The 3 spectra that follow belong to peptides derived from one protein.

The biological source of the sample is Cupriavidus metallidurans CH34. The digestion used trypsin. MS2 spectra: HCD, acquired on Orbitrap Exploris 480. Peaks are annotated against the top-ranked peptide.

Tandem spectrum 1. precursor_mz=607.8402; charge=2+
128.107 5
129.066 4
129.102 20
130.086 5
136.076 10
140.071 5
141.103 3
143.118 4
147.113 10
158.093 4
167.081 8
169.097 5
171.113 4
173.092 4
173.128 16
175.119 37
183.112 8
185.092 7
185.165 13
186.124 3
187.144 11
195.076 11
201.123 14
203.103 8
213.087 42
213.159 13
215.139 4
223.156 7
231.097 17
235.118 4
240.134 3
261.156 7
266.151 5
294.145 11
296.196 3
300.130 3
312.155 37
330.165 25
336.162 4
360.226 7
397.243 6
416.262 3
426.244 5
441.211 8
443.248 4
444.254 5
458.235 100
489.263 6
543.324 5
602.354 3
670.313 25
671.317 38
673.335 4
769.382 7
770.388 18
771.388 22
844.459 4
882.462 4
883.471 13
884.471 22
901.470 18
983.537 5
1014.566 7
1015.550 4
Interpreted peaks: 147.113 y_1; 261.156 y_3; 360.226 y_4; 489.263 y_5; 602.354 y_6; 844.459 y_9; 901.470 y_10; 1014.566 y_11; 201.123 b_2; 129.102 y_1-H2O; 130.086 y_1-NH3; 186.124 y_2-H2O; 883.471 y_10-H2O; 183.112 b_2-H2O; 296.196 b_3-H2O; 173.128 a_2
Possible peptides:
#1 VTLGGNAIEVGGK (high, 99%)

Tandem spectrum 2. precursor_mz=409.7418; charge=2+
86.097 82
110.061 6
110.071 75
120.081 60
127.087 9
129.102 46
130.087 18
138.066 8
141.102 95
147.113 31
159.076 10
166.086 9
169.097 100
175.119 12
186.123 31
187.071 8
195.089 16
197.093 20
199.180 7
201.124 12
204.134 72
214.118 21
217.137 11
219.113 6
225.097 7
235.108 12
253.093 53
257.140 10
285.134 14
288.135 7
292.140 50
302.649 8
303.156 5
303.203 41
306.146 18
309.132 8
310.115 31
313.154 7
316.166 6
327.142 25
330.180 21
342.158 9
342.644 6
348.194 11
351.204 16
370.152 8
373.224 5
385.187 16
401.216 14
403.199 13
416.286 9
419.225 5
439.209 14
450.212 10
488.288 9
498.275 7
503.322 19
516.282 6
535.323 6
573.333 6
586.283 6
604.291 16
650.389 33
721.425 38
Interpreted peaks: 147.113 y_1; 204.134 y_2; 303.203 y_3; 416.286 y_4; 503.322 y_5; 650.389 y_6; 721.425 y_7; 169.097 b_2; 316.166 b_3; 403.199 b_4; 516.282 b_5; 129.102 y_1-H2O; 130.087 y_1-NH3; 186.123 y_2-H2O; 385.187 b_4-H2O; 498.275 b_5-H2O; 141.102 a_2; 488.288 a_5; 201.124 internal SL; 219.113 internal AF; 235.108 internal FS; 288.135 internal AFS-H2O; 306.146 internal AFS; 330.180 internal FSL-H2O; 348.194 internal FSL; 86.097 immonium L/I; 120.081 immonium F
Possible peptides:
#1 PAFSLVGK (high, 99%)

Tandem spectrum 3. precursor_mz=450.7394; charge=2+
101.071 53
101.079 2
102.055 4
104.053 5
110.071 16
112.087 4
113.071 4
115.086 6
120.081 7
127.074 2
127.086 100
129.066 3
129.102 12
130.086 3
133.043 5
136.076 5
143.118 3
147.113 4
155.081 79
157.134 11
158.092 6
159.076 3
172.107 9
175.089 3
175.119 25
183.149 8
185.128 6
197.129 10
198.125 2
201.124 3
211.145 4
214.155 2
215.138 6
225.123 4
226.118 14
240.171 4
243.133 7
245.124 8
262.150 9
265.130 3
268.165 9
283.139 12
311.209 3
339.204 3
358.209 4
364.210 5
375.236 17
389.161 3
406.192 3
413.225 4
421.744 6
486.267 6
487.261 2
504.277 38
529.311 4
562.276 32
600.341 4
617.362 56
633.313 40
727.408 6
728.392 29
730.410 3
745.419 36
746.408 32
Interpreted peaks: 175.119 y_1; 562.276 y_5; 633.313 y_6; 155.081 b_2; 268.165 b_3; 339.204 b_4; 158.092 y_1-NH3; 389.161 y_3-NH3; 127.086 a_2; 240.171 a_3; 311.209 a_4; 101.071 internal AG-CO; 129.066 internal AG; 157.134 internal LA-CO; 183.149 internal PL-CO; 185.128 internal LA; 211.145 internal PL; 112.087 immonium R-NH3; 133.043 immonium C(cam)
Possible peptides:
#1 GPLAGVC[+57.0215]AR (high, 98%)

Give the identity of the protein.
Thiol peroxidase (tpx, Q1LIT6).

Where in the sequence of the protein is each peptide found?
VTLGGNAIEVGGK (4-16), PAFSLVGK (25-32), GPLAGVCAR (124-132).

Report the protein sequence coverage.
Coverage: 30 of 166 residues, 18%.